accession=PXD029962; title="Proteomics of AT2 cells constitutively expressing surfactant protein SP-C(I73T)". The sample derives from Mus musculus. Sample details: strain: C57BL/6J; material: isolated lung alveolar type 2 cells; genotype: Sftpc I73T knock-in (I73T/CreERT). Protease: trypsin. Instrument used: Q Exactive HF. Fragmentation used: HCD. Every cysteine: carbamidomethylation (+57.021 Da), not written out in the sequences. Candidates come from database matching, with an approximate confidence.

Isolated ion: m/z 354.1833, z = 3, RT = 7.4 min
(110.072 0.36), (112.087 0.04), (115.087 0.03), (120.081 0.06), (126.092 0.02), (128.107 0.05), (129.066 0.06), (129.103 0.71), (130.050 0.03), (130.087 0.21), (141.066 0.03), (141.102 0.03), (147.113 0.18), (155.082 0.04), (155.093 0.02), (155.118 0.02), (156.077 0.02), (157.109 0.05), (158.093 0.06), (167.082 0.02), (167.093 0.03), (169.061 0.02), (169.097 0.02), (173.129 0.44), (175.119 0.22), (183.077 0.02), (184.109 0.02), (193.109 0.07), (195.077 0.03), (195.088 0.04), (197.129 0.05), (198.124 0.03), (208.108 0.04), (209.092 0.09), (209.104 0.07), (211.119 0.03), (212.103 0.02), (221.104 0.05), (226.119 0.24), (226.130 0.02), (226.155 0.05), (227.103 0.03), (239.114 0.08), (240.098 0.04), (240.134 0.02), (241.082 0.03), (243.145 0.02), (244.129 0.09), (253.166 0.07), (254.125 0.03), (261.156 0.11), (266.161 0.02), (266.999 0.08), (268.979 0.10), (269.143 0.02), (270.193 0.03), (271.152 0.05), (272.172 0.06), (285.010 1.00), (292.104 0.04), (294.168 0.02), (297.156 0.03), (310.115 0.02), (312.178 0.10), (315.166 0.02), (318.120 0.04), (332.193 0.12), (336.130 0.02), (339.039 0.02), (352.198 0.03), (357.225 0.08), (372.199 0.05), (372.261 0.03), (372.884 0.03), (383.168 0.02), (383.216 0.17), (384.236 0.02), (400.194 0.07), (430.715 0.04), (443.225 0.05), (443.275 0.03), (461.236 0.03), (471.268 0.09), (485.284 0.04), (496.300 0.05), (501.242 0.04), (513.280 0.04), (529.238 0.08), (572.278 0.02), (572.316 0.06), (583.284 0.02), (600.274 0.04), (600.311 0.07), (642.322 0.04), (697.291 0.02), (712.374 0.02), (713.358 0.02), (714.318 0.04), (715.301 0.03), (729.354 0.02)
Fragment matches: 147.113 [y(1)]; 261.156 [y(2)]; 332.193 [y(3)]; 461.236 [y(4)]; 430.715 [y(7)(2+)]; 357.225 [b(3)]; 471.268 [b(4)]; 600.311 [b(5)]; 729.354 [b(6)]; 129.103 [y(1)-H2O]; 130.087 [y(1)-NH3]; 243.145 [y(2)-H2O]; 244.129 [y(2)-NH3]; 315.166 [y(3)-NH3]; 443.225 [y(4)-H2O]; 583.284 [b(5)-NH3]; 173.129 [a(2)]; 443.275 [a(4)]; 572.316 [a(5)]; 384.236 [internal LRN]; 400.194 [internal RNE]; 513.280 [internal LRNE]; 529.238 [internal RNEE]; 112.087 [immonium R-NH3]
Peptide call: SLRNEEANK [0.90]
Molecular formula: C42H73N15O17 | Calculated mass: 1059.5309 Da | Precursor mass error: -2.6 ppm | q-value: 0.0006 | Source protein: Aldehyde dehydrogenase, dimeric NADP-preferring (Aldh3a1, P47739) | Location: 432-440 | Neutral mass: 1059.528 Da